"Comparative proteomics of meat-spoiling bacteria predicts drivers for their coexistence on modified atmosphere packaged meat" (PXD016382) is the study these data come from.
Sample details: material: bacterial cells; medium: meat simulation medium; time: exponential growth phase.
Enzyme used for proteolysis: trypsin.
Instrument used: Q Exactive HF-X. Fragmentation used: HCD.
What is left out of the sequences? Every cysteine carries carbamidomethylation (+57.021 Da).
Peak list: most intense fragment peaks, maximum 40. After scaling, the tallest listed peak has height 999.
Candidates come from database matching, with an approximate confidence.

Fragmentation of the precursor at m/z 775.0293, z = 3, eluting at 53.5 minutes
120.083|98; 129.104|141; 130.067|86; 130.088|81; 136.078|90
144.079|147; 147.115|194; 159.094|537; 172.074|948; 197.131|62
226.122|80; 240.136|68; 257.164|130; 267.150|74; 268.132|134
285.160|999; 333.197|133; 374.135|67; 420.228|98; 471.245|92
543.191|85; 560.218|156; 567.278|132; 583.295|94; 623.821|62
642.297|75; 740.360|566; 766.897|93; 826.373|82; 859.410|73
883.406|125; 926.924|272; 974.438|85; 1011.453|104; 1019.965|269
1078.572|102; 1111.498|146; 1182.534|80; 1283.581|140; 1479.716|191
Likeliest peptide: NGIWSNGDPVTAHDFEYSWK 0.99
Theoretical neutral mass: 2322.0342 Da; Precursor error: +13.7 ppm; Matched intensity: 87%; Backbone bonds with an ion: 14 of 19; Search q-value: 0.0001; Neutral mass: 2322.066 Da; Residues the ladder does not order: N1-G2, N6-D8, P9-V10, F15-E16
Labelled peaks:
120.083: imm F
129.104: y1-18
130.088: y1-17
136.078: imm Y
144.079: a2
147.115: y1
159.094: imm W
172.074: b2
197.131: int(PV)
257.164: a3
267.150: b3-18
268.132: b3-17
285.160: b3
333.197: y2
374.135: int(SNGD)
420.228: y3
471.245: b4
583.295: y4
642.297: y10^2
740.360: y12^2
859.410: y6
883.406: y15^2
926.924: y16^2
974.438: y7
1011.453: y17-17^2
1019.965: y17^2
1111.498: y8
1182.534: y9
1283.581: y10
1479.716: y12